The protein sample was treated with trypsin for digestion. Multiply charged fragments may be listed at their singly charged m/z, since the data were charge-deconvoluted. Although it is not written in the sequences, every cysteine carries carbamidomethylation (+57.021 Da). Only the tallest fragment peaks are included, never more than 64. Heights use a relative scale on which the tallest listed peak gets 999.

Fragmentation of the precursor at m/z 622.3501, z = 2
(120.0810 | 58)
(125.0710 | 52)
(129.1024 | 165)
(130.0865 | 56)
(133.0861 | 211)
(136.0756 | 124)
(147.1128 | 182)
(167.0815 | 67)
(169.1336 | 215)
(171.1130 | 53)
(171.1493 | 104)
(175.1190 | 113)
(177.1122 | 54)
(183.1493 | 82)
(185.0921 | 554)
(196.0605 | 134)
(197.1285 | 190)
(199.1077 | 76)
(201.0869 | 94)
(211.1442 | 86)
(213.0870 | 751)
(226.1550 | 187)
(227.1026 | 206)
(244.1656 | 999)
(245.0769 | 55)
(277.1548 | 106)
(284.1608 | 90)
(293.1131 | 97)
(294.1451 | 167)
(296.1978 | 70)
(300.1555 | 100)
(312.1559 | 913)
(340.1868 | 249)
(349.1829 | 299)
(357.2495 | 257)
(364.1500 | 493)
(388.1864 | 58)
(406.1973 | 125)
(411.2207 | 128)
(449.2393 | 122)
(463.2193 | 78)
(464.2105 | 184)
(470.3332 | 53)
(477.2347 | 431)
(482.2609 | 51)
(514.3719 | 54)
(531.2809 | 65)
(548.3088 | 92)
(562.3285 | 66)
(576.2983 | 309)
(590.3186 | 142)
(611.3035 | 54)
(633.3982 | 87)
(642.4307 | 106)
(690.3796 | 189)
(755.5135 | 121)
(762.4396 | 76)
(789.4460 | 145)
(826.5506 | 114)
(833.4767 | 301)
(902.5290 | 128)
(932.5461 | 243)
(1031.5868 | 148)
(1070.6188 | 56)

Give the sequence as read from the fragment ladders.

For the precursor at m/z 622.3501 in charge state 2+, the neutral mass is 1242.686 Da.

y series read C-terminus first; origin at water plus a proton (19.018):
y1 147.1128: +128.0950 = K
y2 244.1656: +97.0528 = P
y3 357.2495: +113.0839 = L/I
y4 470.3332: +113.0837 = L/I
y5 633.3982: +163.0650 = Y
y6 762.4396: +129.0414 = E
y7 833.4767: +71.0371 = A
y8 932.5461: +99.0694 = V
From the last y ion to the whole peptide (MH+): 311.15 = a gap of unknown composition

From the N-terminus, the b series, with one proton (1.007) as its origin:
b2 213.0870: +212.0797 = tentatively D + P, order unknown
b3 312.1559: +99.0689 = V
b4 411.2207: +99.0648 = V
b5 482.2609: +71.0402 = A
b6 611.3035: +129.0426 = E

Together the steps give {212.0797}VVAEYLLPK, with each open stretch written as its mass. L is written for L/I.

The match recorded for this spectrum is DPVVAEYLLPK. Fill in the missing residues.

DP accounts for the 212.0797 gap (calc. 212.080).
The peptide's calculated mass is 1242.686 Da.

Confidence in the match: confident
Peak labels:
y2 244.17
b3 312.16
b2 213.09
a2 185.09
internal AEY 364.15
internal AEYL 477.23
y7 833.48
y3 357.25
y8 932.55
internal PV-CO 169.13
internal PV 197.13
y2-H2O 226.16
y1 147.11
b3-H2O 294.15
y1-H2O 129.10
b4 411.22
internal EYL 406.20
Y immonium 136.08
internal YL 277.15
internal VAE 300.16
internal EY 293.11
internal AE 201.09
a3 284.16
y5 633.40
internal LP 211.14
internal LP-CO 183.15
internal VAEY 463.22
y6 762.44
internal PVV 296.20
internal EYL-H2O 388.19
y1-NH3 130.09
b6 611.30
internal VA 171.11
y4 470.33
b5 482.26